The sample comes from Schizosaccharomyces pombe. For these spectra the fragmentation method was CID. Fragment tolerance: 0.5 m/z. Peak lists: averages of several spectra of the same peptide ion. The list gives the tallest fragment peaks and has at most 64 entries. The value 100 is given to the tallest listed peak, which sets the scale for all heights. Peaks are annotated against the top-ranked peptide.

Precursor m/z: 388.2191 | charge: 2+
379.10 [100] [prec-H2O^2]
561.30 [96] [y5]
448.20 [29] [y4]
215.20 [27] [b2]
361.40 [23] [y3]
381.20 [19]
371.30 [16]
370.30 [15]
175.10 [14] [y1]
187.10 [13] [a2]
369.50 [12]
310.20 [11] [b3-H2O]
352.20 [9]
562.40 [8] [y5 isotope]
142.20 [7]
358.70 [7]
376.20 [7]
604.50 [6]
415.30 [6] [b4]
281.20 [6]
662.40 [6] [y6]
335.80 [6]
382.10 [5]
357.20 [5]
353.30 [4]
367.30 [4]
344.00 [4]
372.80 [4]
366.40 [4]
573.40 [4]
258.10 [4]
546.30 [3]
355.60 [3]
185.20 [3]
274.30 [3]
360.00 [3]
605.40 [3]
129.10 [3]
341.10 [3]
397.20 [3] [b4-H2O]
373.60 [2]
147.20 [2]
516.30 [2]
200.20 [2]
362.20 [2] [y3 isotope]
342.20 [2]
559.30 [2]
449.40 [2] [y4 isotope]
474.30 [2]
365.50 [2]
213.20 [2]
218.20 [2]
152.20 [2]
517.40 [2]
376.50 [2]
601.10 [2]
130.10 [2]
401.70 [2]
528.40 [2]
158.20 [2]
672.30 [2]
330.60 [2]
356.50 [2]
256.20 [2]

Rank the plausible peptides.
LTISGER
Conf.: secure

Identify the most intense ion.
The ion at m/z 379.10 is prec-H2O^2, corresponding to the whole peptide after loss of water.

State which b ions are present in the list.
b2 and b4.

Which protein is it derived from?
Heat shock protein homolog C338.06c (SPCC338.06c, O74984), residues 68 to 74.